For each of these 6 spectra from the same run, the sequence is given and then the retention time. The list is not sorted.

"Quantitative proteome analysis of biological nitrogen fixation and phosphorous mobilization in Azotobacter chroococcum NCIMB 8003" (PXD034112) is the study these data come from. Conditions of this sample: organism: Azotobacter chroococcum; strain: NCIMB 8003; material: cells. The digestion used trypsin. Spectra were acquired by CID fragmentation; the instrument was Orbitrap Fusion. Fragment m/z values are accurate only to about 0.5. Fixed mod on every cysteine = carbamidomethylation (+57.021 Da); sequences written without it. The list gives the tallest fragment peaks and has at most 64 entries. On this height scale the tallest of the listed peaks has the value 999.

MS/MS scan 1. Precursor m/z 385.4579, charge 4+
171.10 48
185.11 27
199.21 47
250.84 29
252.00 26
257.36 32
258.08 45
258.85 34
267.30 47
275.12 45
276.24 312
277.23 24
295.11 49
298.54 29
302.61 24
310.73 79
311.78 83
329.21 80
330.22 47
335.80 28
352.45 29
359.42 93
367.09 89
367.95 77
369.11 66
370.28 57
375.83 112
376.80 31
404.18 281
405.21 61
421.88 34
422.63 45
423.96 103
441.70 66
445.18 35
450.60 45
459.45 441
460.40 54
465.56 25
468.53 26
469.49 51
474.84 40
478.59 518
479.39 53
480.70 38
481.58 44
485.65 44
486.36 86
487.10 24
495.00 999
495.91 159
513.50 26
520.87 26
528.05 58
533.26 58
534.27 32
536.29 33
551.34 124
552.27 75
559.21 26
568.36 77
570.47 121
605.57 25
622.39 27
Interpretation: KMKDTELAAFEQK
Certainty: 99%
Marked peaks: 275.12 is y2 | 276.24 is y4++ | 311.78 is y5++ | 367.09 is b6++ | 404.18 is y3 | 405.21 is y3 isotope | 423.96 is b7++ | 459.45 is b8++ | 495.00 is b9++ | 551.34 is y4 | 622.39 is y5
Elution time: 33.5 minutes

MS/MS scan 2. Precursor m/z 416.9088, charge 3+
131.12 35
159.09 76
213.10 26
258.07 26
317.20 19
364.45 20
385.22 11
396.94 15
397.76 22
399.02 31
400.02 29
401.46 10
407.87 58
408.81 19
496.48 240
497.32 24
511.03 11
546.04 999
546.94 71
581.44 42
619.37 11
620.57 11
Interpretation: SAVGKLFNDLGK
Certainty: 99%
Marked peaks: 131.12 is a2 | 258.07 is b3 | 364.45 is y10+++ | 496.48 is y9++ | 546.04 is y10++ or y5 | 581.44 is y11++
Elution time: 48.9 minutes

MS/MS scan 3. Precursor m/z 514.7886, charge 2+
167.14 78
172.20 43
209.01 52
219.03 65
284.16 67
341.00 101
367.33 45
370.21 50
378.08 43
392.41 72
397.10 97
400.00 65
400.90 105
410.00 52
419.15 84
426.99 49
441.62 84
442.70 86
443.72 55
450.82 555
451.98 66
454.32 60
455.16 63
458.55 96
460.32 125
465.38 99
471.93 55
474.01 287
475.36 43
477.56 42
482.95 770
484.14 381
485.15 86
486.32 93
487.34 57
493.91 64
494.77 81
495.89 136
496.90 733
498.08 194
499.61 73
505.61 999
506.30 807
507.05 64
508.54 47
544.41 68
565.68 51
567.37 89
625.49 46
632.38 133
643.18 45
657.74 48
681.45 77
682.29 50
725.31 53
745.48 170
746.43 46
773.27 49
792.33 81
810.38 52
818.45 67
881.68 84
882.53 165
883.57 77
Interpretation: M[Oxidation]ADKGIIHK
Certainty: 95%
Marked peaks: 505.61 is precursor-H2O++ | 567.37 is y5 | 632.38 is b6 | 745.48 is b7 | 746.43 is b7 isotope | 881.68 is y8 | 882.53 is b8 | 883.57 is b8 isotope
Elution time: 18.0 minutes

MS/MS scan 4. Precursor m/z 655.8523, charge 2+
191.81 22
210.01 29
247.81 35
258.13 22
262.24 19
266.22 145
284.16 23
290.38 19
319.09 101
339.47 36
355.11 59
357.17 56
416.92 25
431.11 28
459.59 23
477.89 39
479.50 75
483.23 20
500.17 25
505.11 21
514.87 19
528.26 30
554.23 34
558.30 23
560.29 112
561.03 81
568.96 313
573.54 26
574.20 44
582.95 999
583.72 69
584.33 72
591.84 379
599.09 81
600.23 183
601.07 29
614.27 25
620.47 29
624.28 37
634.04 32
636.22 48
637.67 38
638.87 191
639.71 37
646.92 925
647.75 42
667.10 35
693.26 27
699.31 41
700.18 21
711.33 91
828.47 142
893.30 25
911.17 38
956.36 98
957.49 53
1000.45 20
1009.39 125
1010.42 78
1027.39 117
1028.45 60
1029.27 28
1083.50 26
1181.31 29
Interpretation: RAEQDVEKAHK
Certainty: 99%
Marked peaks: 210.01 is b2-H2O | 266.22 is y2-H2O | 284.16 is y2 | 355.11 is y3 | 357.17 is b3 | 483.23 is y4 | 568.96 is y10-H2O++ | 582.95 is b10++ | 600.23 is b5 | 601.07 is b5 isotope | 646.92 is precursor-H2O++ | 693.26 is y6-H2O | 699.31 is b6 | 700.18 is b6 isotope | 711.33 is y6 | 828.47 is b7 | 956.36 is b8 | 957.49 is b8 isotope | 1009.39 is b9-H2O | 1027.39 is b9 | 1028.45 is b9 isotope | 1083.50 is y9
Elution time: 13.8 minutes

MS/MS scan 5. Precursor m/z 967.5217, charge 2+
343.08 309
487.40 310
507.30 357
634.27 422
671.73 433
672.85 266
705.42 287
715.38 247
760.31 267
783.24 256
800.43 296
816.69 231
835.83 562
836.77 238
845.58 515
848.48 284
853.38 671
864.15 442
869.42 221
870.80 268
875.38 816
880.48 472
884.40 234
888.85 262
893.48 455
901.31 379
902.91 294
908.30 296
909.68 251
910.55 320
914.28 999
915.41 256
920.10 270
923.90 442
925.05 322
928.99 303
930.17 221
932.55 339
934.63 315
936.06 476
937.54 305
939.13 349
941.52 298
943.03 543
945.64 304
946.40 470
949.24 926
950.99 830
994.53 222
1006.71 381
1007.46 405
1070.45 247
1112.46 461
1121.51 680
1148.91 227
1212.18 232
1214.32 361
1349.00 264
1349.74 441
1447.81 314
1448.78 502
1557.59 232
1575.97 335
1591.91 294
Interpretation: NMIQVDLNGTTLQYPVK
Certainty: 99%
Marked peaks: 343.08 is y3 | 487.40 is b4 | 634.27 is y5 | 715.38 is y13-H2O++ | 848.48 is y7 | 910.55 is y16++ | 949.24 is y8 | 1006.71 is y9 | 1447.81 is y13 | 1575.97 is y14 | 1591.91 is b14
Elution time: 70.0 minutes

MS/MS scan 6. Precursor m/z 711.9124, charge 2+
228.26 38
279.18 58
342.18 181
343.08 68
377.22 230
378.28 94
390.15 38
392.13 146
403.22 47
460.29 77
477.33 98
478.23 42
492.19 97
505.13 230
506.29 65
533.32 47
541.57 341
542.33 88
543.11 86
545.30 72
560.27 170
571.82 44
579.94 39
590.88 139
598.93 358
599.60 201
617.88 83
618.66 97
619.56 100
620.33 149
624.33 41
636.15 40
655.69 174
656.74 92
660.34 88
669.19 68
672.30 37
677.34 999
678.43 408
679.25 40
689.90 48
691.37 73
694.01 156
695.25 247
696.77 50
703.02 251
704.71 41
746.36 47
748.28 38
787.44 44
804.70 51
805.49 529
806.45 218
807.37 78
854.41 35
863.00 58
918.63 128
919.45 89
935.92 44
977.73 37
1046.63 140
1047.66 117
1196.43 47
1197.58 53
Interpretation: LLDYLKGKDTTR
Certainty: 99%
Marked peaks: 342.18 is b3 | 377.22 is y3 | 403.22 is y7++ | 477.33 is a4 | 492.19 is y4 | 505.13 is b4 | 506.29 is b4 isotope | 541.57 is y9++ | 598.93 is y10++ | 620.33 is y5 | 655.69 is y11++ | 660.34 is y6-NH3 | 677.34 is y6 | 678.43 is y6 isotope | 703.02 is precursor-H2O++ | 746.36 is b6 | 787.44 is y7-H2O | 805.49 is y7 | 806.45 is y7 isotope | 918.63 is y8 | 919.45 is y8 isotope | 1046.63 is b9 | 1047.66 is b9 isotope
Elution time: 35.2 minutes